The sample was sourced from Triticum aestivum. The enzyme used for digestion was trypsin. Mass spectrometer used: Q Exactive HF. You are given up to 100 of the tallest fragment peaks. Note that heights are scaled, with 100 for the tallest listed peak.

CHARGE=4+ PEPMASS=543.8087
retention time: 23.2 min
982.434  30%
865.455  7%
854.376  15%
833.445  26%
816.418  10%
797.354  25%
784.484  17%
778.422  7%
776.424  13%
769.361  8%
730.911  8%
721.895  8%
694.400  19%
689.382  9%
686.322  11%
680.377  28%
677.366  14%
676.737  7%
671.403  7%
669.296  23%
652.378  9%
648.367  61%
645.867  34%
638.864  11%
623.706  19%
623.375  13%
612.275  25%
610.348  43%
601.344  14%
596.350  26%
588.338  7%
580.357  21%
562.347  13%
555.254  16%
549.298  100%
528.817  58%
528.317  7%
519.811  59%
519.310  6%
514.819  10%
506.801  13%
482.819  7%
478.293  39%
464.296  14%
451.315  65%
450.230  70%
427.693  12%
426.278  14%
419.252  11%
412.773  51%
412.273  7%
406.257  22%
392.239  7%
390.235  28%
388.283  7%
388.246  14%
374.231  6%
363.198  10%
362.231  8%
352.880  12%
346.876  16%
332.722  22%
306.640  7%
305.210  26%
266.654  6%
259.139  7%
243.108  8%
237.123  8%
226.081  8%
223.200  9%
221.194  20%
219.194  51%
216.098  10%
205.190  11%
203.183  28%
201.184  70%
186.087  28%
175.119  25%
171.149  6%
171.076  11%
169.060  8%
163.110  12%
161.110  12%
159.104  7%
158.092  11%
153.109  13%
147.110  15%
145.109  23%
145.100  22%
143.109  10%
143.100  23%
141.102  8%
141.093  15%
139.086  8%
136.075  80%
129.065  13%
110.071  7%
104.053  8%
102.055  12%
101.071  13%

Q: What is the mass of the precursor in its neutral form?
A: (m/z − 1.00728) × 4 = 2171.206 Da.

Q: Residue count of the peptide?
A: A total of 11 residues.

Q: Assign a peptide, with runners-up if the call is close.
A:
1) (itraq8)-SK(itraq8)MTYASTNEK(itraq8), confident

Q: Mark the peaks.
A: 102.055 -> Imm-E | 104.053 -> Imm-M | 136.075 -> Imm-Y | 305.210 -> whole tag | 392.239 -> b1+ | 412.773 -> b2++ | 451.315 -> y1+ | 478.293 -> b3++ | 519.811 -> b4-H2O++ | 528.817 -> b4++ | 562.347 -> y2-H2O+ | 580.357 -> y2+ | 601.344 -> b5-H2O++ | 610.348 -> b5++ | 645.867 -> b6++ | 677.366 -> y3-NH3+ | 680.377 -> b7-H2O++ | 689.382 -> b7++ | 694.400 -> y3+ | 778.422 -> y4-NH3+ | 865.455 -> y5-NH3+

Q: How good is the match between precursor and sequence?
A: The expected m/z is 543.8079, making the error +1.5 ppm.

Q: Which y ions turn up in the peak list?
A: y1, y2 and y3.